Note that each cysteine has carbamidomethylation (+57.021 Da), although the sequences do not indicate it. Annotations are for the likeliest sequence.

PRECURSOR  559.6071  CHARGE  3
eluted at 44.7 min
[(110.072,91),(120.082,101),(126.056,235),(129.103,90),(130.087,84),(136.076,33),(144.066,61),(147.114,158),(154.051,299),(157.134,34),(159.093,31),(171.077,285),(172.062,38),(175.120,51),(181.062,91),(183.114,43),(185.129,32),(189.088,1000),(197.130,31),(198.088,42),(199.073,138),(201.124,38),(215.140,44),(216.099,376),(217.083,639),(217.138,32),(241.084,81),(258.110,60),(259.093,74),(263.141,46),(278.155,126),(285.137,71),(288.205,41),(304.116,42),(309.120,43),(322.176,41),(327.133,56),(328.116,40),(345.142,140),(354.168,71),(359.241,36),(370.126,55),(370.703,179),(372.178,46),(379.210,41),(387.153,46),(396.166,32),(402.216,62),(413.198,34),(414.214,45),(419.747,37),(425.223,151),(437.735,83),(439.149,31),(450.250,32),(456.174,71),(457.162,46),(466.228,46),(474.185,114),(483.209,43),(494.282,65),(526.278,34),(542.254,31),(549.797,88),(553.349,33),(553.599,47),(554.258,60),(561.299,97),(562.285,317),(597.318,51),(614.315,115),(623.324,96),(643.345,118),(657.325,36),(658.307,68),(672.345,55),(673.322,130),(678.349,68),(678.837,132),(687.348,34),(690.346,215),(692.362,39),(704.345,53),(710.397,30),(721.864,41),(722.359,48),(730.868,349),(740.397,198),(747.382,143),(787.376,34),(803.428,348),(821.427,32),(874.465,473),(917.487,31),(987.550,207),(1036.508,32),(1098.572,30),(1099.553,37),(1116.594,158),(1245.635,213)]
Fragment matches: 110.072 = immonium H; 120.082 = immonium F; 129.103 = y1-H2O; 130.087 = y1-NH3; 147.114 = y1; 157.134 = internal-LA-CO; 185.129 = internal-LA; 189.088 = a2; 198.088 = internal-SQ-H2O; 199.073 = b2-H2O; 216.099 = internal-SQ; 217.083 = b2; 241.084 = internal-EE-H2O; 258.110 = internal-QE; 259.093 = internal-EE; 278.155 = y2; 285.137 = internal-HF; 304.116 = b3; 327.133 = internal-ESQ-H2O; 345.142 = internal-ESQ; 354.168 = internal-EEL-H2O; 372.178 = internal-EEL; 379.210 = internal-LQH; 387.153 = internal-QEE; 402.216 = y6^2; 413.198 = internal-QHF; 425.223 = y3; 437.735 = y7^2; 450.250 = internal-ALQH; 474.185 = internal-ESQE; 494.282 = y8^2; 526.278 = internal-LQHF; 549.797 = y9-H2O^2; 553.599 = parent-H2O^3; 562.285 = y4; 614.315 = y10-H2O^2; 623.324 = y10^2; 673.322 = y5-NH3; 678.349 = y11-H2O^2; 678.837 = y11-NH3^2; 687.348 = y11^2; 690.346 = y5; 721.864 = y12-H2O^2; 722.359 = y12-NH3^2; 730.868 = y12^2; 803.428 = y6; 874.465 = y7; 987.550 = y8; 1098.572 = y9-H2O; 1116.594 = y9; 1245.635 = y10
Top hit: SESQEELALQHFMK (99%)
Modified residues: none | Formula: C72H113N19O25S | Backbone bonds with an ion: 12 of 13 | From protein: TNF receptor-associated factor 1 (TRAF1, Q13077) | Protein's organism: Homo sapiens | Precursor neutral mass: 1675.799 Da | Stretches of unproven order: S1-E2

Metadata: The analysed material came from Homo sapiens. Tandem mass spectra were obtained by HCD.